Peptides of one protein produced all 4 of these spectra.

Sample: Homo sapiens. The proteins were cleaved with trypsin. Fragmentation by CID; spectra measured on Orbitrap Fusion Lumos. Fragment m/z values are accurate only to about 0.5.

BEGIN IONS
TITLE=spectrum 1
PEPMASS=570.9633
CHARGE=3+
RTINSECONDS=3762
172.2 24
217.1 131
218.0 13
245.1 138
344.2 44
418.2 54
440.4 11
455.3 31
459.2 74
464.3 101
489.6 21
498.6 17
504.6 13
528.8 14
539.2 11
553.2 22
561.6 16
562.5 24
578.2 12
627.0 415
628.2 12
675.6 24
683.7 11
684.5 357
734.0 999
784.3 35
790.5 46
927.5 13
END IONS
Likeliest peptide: MIVDPVEPHGEMK(+229.16)
ID confidence: 0.99
Annotation:
217.1,a2
245.1,b2
344.2,b3
418.2,y9³⁺
455.3,y6-H2O²⁺
459.2,b4
464.3,y6²⁺
489.6,y11³⁺
627.0,y9²⁺
684.5,y10²⁺
734.0,y11²⁺
784.3,b7
790.5,y12²⁺
927.5,y6

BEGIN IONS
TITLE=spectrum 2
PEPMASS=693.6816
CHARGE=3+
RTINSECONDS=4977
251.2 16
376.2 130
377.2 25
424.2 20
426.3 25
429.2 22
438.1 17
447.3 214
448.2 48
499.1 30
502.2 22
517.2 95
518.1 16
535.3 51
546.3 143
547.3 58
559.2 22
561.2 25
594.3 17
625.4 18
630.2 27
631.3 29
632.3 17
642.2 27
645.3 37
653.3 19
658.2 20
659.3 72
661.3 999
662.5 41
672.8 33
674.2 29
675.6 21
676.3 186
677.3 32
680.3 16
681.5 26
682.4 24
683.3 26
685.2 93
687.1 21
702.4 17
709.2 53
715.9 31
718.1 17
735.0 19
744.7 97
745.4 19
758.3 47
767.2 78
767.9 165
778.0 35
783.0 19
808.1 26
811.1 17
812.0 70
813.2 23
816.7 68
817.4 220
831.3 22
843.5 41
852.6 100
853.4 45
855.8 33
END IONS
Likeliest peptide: EEDGSLSLDGADSTGVVAK(+229.16)
ID confidence: 0.99
Annotation:
376.2,y1
377.2,y1 iso1
447.3,y2
448.2,y2 iso1
546.3,y3
547.3,y3 iso1
631.3,b6
645.3,y4
831.3,b8
852.6,b18²⁺

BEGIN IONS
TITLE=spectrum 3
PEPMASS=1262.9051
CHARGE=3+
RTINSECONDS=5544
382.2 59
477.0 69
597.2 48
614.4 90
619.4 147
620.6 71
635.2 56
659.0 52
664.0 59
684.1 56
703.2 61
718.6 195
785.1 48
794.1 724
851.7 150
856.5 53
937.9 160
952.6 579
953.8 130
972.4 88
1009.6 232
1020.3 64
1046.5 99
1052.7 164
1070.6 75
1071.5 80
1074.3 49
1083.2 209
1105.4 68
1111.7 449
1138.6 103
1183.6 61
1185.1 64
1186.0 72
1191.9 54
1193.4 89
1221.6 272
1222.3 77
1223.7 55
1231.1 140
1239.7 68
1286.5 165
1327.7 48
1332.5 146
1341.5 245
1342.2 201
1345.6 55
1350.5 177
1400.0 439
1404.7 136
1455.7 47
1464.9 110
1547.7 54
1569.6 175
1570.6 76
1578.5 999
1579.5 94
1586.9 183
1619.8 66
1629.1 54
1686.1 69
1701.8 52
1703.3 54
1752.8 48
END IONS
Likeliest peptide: QGSGSSQPMEVQEGYGFGSGDDPYSSAEPHVSGVK(+229.16)
ID confidence: 0.99
Annotation:
477.0,y7²⁺
614.4,b7-H2O
619.4,y4
664.0,y11²⁺
718.6,y5
794.1,y13²⁺
851.7,y14²⁺
937.9,y16²⁺
952.6,y7
953.8,y7 iso1
1009.6,y18²⁺
1020.3,y27³⁺
1052.7,y28³⁺
1070.6,b11-H2O
1071.5,b11-NH3
1083.2,y19²⁺
1111.7,y20²⁺
1193.4,y21²⁺
1221.6,y22²⁺ or y10-H2O
1231.1,b24²⁺
1239.7,y10
1286.5,y23²⁺
1327.7,b13-H2O
1341.5,y24-H2O²⁺ or y24-NH3²⁺
1345.6,b13
1350.5,y24²⁺
1400.0,y25²⁺
1547.7,b15-H2O
1578.5,y28²⁺
1586.9,y13
1686.1,y30²⁺
1701.8,y14
1752.8,b17-NH3

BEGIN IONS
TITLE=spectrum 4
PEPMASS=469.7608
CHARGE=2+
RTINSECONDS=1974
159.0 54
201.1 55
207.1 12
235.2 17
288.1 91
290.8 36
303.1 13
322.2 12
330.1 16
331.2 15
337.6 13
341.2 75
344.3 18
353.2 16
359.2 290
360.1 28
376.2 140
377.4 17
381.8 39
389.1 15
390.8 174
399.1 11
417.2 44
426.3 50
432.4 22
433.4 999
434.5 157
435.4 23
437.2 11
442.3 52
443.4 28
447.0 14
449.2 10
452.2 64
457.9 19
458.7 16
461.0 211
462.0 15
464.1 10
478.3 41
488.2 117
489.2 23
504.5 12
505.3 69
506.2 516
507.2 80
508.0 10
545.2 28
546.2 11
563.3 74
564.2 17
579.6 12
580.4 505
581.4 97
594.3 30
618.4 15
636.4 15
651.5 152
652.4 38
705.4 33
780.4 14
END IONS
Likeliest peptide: SAEAFGK(+229.16)
ID confidence: 0.99
Annotation:
159.0,b2
288.1,b3
341.2,b4-H2O
359.2,b4
360.1,b4 iso1
376.2,y1
377.4,y1 iso1
390.8,y5²⁺
426.3,y6²⁺
433.4,y2
434.5,y2 iso1
461.0,parent-H2O²⁺
478.3,a5
488.2,b5-H2O
506.2,b5
507.2,b5 iso1
545.2,b6-H2O
546.2,b6-H2O iso1
563.3,b6
564.2,b6 iso1
580.4,y3
581.4,y3 iso1
651.5,y4
652.4,y4 iso1

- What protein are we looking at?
  Transcription intermediary factor 1-beta (TRIM28, Q13263).

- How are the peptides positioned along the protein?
  MIVDPVEPHGEMK (378-390), SAEAFGK (401-407), QGSGSSQPMEVQEGYGFGSGDDPYSSAEPHVSGVK (435-469), EEDGSLSLDGADSTGVVAK (677-695).

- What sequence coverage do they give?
  74 of 835 residues; coverage 9%.